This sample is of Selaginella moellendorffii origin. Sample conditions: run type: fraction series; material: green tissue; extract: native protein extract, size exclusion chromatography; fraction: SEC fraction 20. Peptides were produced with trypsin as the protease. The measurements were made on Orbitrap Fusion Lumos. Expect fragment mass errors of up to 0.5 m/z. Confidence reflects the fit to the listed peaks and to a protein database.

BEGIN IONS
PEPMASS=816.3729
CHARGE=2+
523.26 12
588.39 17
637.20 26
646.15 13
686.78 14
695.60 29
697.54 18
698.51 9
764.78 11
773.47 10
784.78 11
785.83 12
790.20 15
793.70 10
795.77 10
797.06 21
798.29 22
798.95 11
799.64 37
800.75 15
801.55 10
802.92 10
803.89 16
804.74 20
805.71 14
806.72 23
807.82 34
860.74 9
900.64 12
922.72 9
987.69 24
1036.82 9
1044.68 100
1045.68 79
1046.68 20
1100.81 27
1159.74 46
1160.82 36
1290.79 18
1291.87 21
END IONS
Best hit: EIVMDPSYGNTSYR [90%]
Mods: none
Calculated monoisotopic mass: 1630.7297 Da
Error: +0.9 ppm
Bond coverage: 6 of 13
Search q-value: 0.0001
Measured neutral mass: 1630.731 Da
Order not fixed by the main ion series: E1-I2, P6-S7, G9-R14
Fragment assignments: 1044.68 = y9 | 1045.68 = y9 13C | 1159.74 = y10 | 1160.82 = y10 13C | 807.82 = precursor-18^2+ | 695.60 = y12^2+ | 1290.79 = y11 | 697.54 = y6 | 588.39 = b5 | 646.15 = y11^2+ | 860.74 = y7 | 698.51 = y6 13C